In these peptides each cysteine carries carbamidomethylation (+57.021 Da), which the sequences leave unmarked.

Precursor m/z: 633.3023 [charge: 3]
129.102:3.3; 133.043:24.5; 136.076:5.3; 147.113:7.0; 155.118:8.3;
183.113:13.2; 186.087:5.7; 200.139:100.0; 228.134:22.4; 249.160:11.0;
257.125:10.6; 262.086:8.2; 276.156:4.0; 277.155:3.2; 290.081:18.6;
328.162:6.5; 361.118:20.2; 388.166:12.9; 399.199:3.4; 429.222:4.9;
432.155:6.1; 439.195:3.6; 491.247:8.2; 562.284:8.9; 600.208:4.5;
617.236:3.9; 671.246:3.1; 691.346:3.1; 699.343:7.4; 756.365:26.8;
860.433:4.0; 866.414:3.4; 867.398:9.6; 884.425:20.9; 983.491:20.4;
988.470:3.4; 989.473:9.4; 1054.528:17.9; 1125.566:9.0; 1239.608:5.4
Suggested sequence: NLCEAANAAVQGHASQEK
How sure: 99%
Alternative assignments: none in contention
Mods: only the fixed ones
Chemical formula: C76H124N26O29S
Monoisotopic mass: 1896.8748 Da
Precursor error: +5.4 ppm
Protein match: Talin-1 (TLN1, Q9Y490)
Position in protein: 2406-2423
Neutral mass: 1896.885 Da
Stretches of unproven order: N1-L2, S15-Q16
Assigned peaks:
129.102:3.3 (y1-H2O+); 133.043:24.5 (imm. C(cam)); 136.076:5.3 (unknown); 147.113:7.0 (y1+); 155.118:8.3 (unknown);
183.113:13.2 (unknown); 186.087:5.7 (AN internal); 200.139:100.0 (a2+); 228.134:22.4 (b2+); 249.160:11.0 (unknown);
257.125:10.6 (AAN internal); 262.086:8.2 (CE-CO internal); 276.156:4.0 (y2+); 277.155:3.2 (unknown); 290.081:18.6 (CE internal);
328.162:6.5 (AANA internal); 361.118:20.2 (CEA internal); 388.166:12.9 (b3+); 399.199:3.4 (unknown); 429.222:4.9 (unknown);
432.155:6.1 (CEAA internal); 439.195:3.6 (unknown); 491.247:8.2 (y4+); 562.284:8.9 (y5+); 600.208:4.5 (unknown);
617.236:3.9 (unknown); 671.246:3.1 (unknown); 691.346:3.1 (y14++); 699.343:7.4 (y6+); 756.365:26.8 (y7+);
860.433:4.0 (unknown); 866.414:3.4 (y8-H2O+); 867.398:9.6 (y8-NH3+); 884.425:20.9 (y8+); 983.491:20.4 (y9+);
988.470:3.4 (unknown); 989.473:9.4 (unknown); 1054.528:17.9 (y10+); 1125.566:9.0 (y11+); 1239.608:5.4 (y12+)

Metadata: Species sampled: Homo sapiens. Sample conditions: clinical group: histologically normal; time: adult; material: platelets; extract: basic reversed-phase peptide fractionation; method: basic reversed-phase fractionation, LTQ Orbitrap Velos; fraction: 15. Fragmentation | HCD.